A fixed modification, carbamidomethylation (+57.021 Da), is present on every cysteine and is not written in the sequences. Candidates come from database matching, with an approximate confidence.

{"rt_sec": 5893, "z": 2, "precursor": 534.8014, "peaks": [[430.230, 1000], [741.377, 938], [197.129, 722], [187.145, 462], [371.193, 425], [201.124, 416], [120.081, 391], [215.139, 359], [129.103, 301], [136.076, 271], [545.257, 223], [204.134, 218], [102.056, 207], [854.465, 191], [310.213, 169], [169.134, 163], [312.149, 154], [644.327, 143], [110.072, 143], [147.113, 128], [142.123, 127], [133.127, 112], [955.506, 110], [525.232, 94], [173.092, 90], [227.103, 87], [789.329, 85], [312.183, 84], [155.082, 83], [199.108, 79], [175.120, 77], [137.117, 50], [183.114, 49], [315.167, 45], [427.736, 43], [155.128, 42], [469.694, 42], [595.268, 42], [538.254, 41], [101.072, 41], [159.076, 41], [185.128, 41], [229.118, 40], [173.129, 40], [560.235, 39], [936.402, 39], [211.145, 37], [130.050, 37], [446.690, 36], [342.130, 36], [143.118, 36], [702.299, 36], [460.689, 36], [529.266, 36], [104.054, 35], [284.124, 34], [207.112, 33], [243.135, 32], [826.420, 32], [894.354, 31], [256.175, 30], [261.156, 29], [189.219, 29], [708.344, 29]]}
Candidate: ITLPVDPEGK (prob. 99%)
PTMs: none
Chemical formula: C48H81N11O16
Precursor error: +1.8 ppm
Source protein: Heterogeneous nuclear ribonucleoprotein F (HNRNPF, P52597)
Species: Homo sapiens
Neutral mass: 1067.588 Da
Order not fixed by the main ion series: P7-E8
Ion assignments:
102.056: immonium E
129.103: y1-18
147.113: y1
187.145: a2
197.129: b2-18
199.108: int PE-28
204.134: y2
211.145: int LP
215.139: b2
227.103: int PE
284.124: int PEG
310.213: b3-18
315.167: y3-18
342.130: int DPE
371.193: y7^2
427.736: y8^2
430.230: y4
538.254: int PVDPE
545.257: y5
644.327: y6
741.377: y7
854.465: y8
955.506: y9

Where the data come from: Taxon: Homo sapiens. The sample: material: cultured cells; method: SILAC triplex (light, medium, heavy), Q Exactive HCD DDA; mixed cell types: embryonic stem cells, embryonic stem cell-derived MSC, bone marrow-derived MSC; extract: chromatin-bound protein fraction; fraction: 2. Fragmentation mode: HCD.